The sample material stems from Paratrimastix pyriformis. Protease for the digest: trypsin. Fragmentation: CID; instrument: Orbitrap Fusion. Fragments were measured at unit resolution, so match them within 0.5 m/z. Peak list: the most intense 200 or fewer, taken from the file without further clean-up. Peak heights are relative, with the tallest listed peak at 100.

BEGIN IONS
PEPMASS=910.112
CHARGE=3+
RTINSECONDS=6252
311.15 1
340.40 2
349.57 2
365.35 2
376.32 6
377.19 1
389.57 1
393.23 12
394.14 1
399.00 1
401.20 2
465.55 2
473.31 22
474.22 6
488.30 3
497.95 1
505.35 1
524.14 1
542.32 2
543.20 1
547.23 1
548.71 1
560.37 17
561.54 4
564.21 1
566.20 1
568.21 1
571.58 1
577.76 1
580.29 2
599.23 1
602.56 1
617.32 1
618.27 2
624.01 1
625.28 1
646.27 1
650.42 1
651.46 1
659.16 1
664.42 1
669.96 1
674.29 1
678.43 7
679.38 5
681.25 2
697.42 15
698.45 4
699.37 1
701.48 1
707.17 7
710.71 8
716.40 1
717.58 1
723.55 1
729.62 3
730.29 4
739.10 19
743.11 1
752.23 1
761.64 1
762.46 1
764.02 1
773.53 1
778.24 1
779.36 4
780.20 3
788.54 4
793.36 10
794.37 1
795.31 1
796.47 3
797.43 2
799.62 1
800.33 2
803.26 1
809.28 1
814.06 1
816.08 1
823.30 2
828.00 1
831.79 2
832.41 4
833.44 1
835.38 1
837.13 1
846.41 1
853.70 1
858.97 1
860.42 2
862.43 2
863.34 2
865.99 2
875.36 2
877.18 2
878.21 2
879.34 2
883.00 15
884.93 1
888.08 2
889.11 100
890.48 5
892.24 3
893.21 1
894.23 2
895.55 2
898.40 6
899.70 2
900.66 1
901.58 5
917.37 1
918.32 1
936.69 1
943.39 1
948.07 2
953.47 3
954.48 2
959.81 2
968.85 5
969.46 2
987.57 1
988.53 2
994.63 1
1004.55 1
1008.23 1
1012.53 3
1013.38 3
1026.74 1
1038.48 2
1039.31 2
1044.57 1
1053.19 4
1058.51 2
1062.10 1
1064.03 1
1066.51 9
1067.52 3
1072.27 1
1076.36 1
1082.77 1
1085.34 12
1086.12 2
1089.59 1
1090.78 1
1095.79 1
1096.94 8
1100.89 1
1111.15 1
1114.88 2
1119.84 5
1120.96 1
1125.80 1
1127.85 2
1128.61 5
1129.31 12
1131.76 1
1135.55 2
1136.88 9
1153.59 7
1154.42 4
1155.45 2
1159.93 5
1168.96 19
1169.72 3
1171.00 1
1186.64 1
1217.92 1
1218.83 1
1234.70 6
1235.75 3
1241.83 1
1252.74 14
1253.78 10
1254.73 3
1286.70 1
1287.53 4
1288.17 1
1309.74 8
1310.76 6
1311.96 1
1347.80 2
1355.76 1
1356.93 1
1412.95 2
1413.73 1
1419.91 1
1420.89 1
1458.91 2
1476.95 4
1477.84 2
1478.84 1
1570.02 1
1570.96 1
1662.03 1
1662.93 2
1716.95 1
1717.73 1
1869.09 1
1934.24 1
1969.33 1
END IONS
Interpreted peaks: 365.35 a1, 376.32 y1, 377.19 y1 13C, 393.23 b1, 394.14 b1 13C, 473.31 y2, 474.22 y2 13C, 542.32 y3-H2O, 560.37 y3, 561.54 y3 13C, 678.43 b4, 697.42 y4, 698.45 y4 13C, 710.71 y10(2+), 739.10 y11(2+), 788.54 y12(2+), 793.36 b5, 794.37 b5 13C, 796.47 y5, 953.47 b6, 954.48 b6 13C, 1012.53 y7, 1066.51 b7, 1067.52 b7 13C, 1085.34 b17(2+), 1128.61 b18(2+), 1135.55 b8-H2O, 1153.59 b8, 1154.42 b8 13C, 1168.96 y19(2+), 1252.74 b9, 1253.78 b9 13C, 1309.74 b10, 1310.76 b10 13C, 1662.93 y13
Likeliest peptide: [TMT6plex]-YPGMDC[Carbamidomethyl]ISVGPYM[Oxidation]TDVHSPK[TMT6plex] (0.99)
Modifications: a TMT 6/10/11-plex tag on the N-terminus, carbamidomethylation on C6, oxidation on M13 and a TMT 6/10/11-plex tag on K20
Molecular formula: C114[13C]8H188N26[15N]2O36S3
Calculated monoisotopic mass: 2727.3112 Da
Matched intensity: 38%
Cleavages seen: 14 of 19
Observed mass: 2727.314 Da